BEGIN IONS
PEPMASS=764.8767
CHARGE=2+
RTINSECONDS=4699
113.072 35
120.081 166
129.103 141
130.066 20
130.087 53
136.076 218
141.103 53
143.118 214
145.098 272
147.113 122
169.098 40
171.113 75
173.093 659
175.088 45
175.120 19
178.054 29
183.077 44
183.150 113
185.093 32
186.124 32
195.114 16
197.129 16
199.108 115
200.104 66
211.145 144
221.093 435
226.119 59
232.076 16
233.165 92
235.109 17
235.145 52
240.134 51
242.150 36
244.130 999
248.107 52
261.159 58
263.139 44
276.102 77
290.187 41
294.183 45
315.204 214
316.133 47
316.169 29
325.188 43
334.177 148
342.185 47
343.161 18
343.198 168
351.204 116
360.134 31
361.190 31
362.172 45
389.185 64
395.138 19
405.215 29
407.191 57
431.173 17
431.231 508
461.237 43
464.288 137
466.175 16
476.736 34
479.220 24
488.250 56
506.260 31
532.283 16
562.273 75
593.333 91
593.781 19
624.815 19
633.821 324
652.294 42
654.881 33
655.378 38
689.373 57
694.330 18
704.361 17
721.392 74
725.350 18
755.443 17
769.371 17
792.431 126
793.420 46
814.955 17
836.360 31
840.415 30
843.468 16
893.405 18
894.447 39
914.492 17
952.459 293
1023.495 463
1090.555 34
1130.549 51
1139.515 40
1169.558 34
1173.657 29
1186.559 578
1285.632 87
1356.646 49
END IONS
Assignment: TAAVYAC(+57.02)AQELGFK
P(correct): 0.99
Mods: carbamidomethylation on C7; Chemical formula: C68H105N17O21S; Calculated monoisotopic mass: 1527.7392 Da; Mass error: -0.2 ppm; Explained intensity: 63%; Backbone bonds with an ion: 12 of 13; Protein match: ATPase family AAA domain-containing protein 5 (ATAD5, Q96QE3); Measured neutral mass: 1527.739 Da
Ions assigned:
* 120.081 = immonium F
* 129.103 = y1-H2O
* 130.087 = y1-NH3
* 136.076 = immonium Y
* 143.118 = int. AV-CO
* 145.098 = a2
* 147.113 = y1
* 171.113 = int. AV
* 173.093 = b2
* 200.104 = int. AQ
* 226.119 = b3-H2O
* 232.076 = int. AC(+57.02)
* 235.109 = int. YA
* 235.145 = int. VY-CO
* 242.150 = int. AAV
* 244.130 = b3
* 263.139 = int. VY
* 294.183 = y2
* 315.204 = a4
* 325.188 = b4-H2O
* 334.177 = y3-NH3
* 343.198 = b4
* 351.204 = y3
* 360.134 = int. C(+57.02)AQ
* 395.138 = int. YAC(+57.02)
* 405.215 = int. AAVY
* 431.173 = int. AC(+57.02)AQ
* 464.288 = y4
* 466.175 = int. YAC(+57.02)A
* 476.736 = y8++
* 488.250 = b5-H2O
* 506.260 = b5
* 593.333 = y5
* 593.781 = y10++
* 704.361 = y6-NH3
* 721.392 = y6
* 792.431 = y7
* 952.459 = y8
* 1023.495 = y9
* 1186.559 = y10
* 1285.632 = y11

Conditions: Origin (species): Homo sapiens. Experimental condition: treatment: SP1 motif DNA; method: label-free; reduction/alkylation: DTT and iodoacetamide. The proteins had been digested by trypsin. Fragmentation | HCD.